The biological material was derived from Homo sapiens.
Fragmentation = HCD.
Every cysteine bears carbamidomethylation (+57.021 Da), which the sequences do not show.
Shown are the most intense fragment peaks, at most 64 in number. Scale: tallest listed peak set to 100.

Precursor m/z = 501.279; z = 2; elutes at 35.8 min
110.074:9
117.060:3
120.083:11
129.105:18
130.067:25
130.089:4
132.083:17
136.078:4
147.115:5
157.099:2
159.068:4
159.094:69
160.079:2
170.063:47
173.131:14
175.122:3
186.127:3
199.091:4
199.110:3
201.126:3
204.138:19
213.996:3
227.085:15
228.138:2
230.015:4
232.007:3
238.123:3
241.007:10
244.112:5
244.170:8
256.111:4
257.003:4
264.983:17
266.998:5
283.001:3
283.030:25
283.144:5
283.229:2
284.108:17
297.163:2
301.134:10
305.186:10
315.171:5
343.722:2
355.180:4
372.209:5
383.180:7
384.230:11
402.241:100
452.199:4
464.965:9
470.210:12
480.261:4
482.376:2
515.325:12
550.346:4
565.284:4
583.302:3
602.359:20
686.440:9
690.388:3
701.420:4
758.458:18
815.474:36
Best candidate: WGGVSIPTGK - 0.99
Modifications: none
Calculated mass: 1000.5342 Da
Intensity explained: 51%
Cleavages seen: 9 of 9
From protein: Testis-specific protein 10-interacting protein (TSGA10IP, Q3SY00)
Protein positions: 178-187
Precursor neutral mass: 1000.543 Da
Annotation: y1-H2O = 129.105, y1-NH3 = 130.089, y1 = 147.115, int GV = 157.099, immonium W = 159.094, int SI-CO = 173.131, y2-H2O = 186.127, int PT = 199.110, int SI = 201.126, y2 = 204.138, b2 = 244.112, b3 = 301.134, y3 = 305.186, y4-H2O = 384.230, y4 = 402.241, y5 = 515.325, y6 = 602.359, y8 = 758.458, y9 = 815.474